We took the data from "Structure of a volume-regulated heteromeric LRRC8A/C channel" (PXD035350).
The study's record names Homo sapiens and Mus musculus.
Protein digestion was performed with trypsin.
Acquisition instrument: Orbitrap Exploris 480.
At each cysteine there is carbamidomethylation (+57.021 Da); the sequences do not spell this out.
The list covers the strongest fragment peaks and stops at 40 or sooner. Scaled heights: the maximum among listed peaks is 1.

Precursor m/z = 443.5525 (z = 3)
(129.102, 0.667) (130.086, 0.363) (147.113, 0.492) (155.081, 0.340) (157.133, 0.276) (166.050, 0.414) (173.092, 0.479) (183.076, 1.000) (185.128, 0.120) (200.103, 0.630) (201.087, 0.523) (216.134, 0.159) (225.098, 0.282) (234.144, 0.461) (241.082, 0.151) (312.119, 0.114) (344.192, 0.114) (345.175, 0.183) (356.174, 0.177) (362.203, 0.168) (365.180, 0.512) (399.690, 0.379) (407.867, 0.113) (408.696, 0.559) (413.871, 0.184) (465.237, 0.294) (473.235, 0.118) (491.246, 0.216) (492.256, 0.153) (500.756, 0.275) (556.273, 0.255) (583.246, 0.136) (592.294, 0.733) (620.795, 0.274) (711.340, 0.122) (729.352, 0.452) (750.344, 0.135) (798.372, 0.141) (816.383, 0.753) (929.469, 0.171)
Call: AQEALSHTEQSK, probability 0.99
PTMs: none | Calculated mass: 1327.6368 Da | Mass error: -0.9 ppm | Explained intensity: 88% | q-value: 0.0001 | Precursor neutral mass: 1327.636 Da | Residues the ladder does not order: A1-Q2
Assignments: y1-H2O (129.102), y1-NH3 (130.086), y1 (147.113), internal AL-CO (157.133), y3-NH3^2+ (173.092), b2-NH3 (183.076), internal AL (185.128), b2 (200.103), internal EA (201.087), y2-H2O (216.134), internal SH (225.098), y2 (234.144), b3-NH3 (312.119), y3-H2O (344.192), y3-NH3 (345.175), y6-H2O^2+ (356.174), y3 (362.203), y6^2+ (365.180), y7-H2O^2+ (399.690), y7^2+ (408.696), y8^2+ (465.237), y4-H2O (473.235), y4 (491.246), y9^2+ (500.756), y10-H2O^2+ (556.273), y5 (592.294), y11-NH3^2+ (620.795), y6-H2O (711.340), y6 (729.352), y7-H2O (798.372), y7 (816.383), y8 (929.469)